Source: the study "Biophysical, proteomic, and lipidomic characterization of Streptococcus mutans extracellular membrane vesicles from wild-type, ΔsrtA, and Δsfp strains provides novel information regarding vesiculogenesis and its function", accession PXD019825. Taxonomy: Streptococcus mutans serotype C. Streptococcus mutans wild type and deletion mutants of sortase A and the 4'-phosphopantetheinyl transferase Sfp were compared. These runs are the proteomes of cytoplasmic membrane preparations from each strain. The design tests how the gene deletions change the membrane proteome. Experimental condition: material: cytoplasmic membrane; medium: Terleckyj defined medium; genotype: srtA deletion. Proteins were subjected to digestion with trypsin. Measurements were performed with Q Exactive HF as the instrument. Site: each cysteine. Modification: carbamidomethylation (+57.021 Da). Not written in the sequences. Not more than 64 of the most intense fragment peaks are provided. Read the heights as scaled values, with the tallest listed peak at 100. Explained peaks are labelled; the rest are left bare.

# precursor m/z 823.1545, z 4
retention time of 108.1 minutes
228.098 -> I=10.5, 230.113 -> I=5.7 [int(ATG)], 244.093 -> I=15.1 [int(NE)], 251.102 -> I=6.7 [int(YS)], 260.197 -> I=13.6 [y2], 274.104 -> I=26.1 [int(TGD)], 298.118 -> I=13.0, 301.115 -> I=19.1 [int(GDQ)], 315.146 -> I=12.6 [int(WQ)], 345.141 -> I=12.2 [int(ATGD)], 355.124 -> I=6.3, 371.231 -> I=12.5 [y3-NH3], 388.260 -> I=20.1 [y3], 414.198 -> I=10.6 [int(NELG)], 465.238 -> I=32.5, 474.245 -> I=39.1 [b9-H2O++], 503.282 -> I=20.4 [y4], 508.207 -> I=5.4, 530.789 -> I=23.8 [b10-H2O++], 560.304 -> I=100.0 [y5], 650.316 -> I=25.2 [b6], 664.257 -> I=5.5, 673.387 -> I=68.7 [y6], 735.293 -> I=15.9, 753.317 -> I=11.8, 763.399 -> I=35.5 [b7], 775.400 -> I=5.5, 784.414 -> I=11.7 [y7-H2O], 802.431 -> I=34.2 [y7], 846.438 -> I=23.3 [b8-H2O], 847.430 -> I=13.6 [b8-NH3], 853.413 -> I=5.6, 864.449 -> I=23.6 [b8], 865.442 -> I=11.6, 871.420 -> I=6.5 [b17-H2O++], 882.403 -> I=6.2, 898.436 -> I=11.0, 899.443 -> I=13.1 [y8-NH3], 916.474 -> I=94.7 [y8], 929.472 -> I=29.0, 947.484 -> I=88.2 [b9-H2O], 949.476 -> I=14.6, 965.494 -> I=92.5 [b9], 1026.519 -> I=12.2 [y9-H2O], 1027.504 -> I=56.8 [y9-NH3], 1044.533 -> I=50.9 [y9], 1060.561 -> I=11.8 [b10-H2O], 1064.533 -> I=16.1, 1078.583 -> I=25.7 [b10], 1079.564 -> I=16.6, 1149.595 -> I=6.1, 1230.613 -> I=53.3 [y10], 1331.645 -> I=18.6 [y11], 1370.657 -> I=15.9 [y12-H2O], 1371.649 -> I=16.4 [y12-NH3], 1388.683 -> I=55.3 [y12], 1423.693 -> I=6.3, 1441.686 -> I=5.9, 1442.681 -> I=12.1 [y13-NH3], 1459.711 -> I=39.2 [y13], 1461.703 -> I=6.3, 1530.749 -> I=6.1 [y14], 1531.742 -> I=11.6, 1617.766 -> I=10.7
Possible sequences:
#1 ATSKFDLTTIATGDYSSAAGTWQNELGDQLK (0.99)
Precursor error: +3.1 ppm
Bonds covered: 18 of 30
Neutral mass: 3288.589 Da
Order taken from the database: A1-D6, A11-S17, L30-K31